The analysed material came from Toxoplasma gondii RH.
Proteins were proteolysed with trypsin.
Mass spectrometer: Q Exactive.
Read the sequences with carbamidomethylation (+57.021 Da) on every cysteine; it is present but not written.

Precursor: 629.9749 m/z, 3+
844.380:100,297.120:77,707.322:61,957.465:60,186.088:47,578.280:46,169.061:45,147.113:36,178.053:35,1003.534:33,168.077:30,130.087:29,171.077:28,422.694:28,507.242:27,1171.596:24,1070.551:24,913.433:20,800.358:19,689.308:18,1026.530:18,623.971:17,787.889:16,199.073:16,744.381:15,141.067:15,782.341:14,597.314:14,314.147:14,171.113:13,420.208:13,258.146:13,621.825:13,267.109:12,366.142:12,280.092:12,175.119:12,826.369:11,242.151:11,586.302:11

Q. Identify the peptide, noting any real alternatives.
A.
1) QGQSGSTATLLHEASGSEK: 0.99

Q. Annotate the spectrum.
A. 147.113 = y1, 420.208 = y4, 507.242 = y5, 578.280 = y6, 707.322 = y7, 844.380 = y8, 422.694 = y8++, 957.465 = y9, 1070.551 = y10, 1171.596 = y11, 586.302 = y11++, 621.825 = y12++, 787.889 = y16++, 186.088 = b2, 314.147 = b3, 130.087 = y1-NH3, 258.146 = y2-H2O, 689.308 = y7-H2O, 826.369 = y8-H2O, 168.077 = b2-H2O, 169.061 = b2-NH3, 297.120 = b3-NH3, 800.358 = b9-H2O, 913.433 = b10-H2O, 1026.530 = b11-H2O, 623.971 = precursor-H2O+++, 267.109 = internal-HE

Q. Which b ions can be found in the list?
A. b2 and b3.

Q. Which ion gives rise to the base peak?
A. The annotation at m/z 844.380 is y8, which stands for the last 8 residues (HEASGSEK), charge 1+.

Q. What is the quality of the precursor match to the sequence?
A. Theory gives m/z 629.9729; the error is then +3.1 ppm.

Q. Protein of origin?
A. AP-1 complex subunit gamma (BN1205_098730, B6K954), residues 893 to 911.